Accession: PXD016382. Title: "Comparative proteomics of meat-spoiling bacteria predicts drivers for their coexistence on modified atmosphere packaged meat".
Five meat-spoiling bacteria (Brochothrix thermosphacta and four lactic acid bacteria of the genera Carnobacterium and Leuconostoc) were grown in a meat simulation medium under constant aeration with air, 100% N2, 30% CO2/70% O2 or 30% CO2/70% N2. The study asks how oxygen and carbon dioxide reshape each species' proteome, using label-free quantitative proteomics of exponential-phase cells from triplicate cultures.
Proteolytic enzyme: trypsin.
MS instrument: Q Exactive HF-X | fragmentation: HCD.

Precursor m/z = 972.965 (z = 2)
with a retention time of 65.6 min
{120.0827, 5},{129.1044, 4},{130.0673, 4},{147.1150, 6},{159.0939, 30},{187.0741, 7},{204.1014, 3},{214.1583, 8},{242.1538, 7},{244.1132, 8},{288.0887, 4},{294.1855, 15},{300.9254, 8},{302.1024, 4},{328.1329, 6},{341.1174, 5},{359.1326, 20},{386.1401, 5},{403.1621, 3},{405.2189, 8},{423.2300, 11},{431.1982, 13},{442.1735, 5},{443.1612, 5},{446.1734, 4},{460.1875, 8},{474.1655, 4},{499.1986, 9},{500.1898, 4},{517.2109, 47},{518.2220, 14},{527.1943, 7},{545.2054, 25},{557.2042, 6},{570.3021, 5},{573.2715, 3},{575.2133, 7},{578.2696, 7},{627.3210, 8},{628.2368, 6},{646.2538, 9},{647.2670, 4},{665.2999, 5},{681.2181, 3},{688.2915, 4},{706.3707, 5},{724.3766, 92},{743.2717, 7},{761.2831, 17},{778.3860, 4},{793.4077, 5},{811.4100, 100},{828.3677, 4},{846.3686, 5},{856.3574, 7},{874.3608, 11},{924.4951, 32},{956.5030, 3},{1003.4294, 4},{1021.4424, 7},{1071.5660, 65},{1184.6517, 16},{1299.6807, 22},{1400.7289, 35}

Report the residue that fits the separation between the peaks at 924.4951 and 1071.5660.
The gap is 147.0709, which matches phenylalanine (F), residue mass 147.0684.

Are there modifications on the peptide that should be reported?
None.

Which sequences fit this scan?
* ADDGWTDIFISPGFEFK [high]

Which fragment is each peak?
811.4100 y7 | 724.3766 y6 | 1071.5660 y9 | 517.2109 a5 | 1400.7289 y12 | 924.4951 y8 | 159.0939 imm W | 545.2054 b5 | 1299.6807 y11 | 761.2831 b7 | 1184.6517 y10 | 294.1855 y2 | 431.1982 internal-PGFE | 423.2300 y3 | 646.2538 b6 | 405.2189 y3-H2O | 460.1875 internal-DGWT | 244.1132 internal-GW | 627.3210 y5 | 856.3574 b8-H2O | 1021.4424 b9 | 187.0741 b2 | 743.2717 b7-H2O | 578.2696 internal-PGFEF | 527.1943 b5-H2O | 147.1150 y1 | 341.1174 b4-H2O | 120.0827 imm F | 570.3021 y4 | 706.3707 y6-H2O | 129.1044 y1-H2O | 288.0887 internal-DDG | 474.1655 internal-DDGW | 302.1024 b3 | 1003.4294 b9-H2O

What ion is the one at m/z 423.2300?
m/z 423.2300: y3, the last 3 residues (EFK), charge 1+.

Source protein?
S-adenosylmethionine:tRNA ribosyltransferase-isomerase (queA, A0A1D2KIQ1, Brochothrix thermosphacta), residues 273 to 289.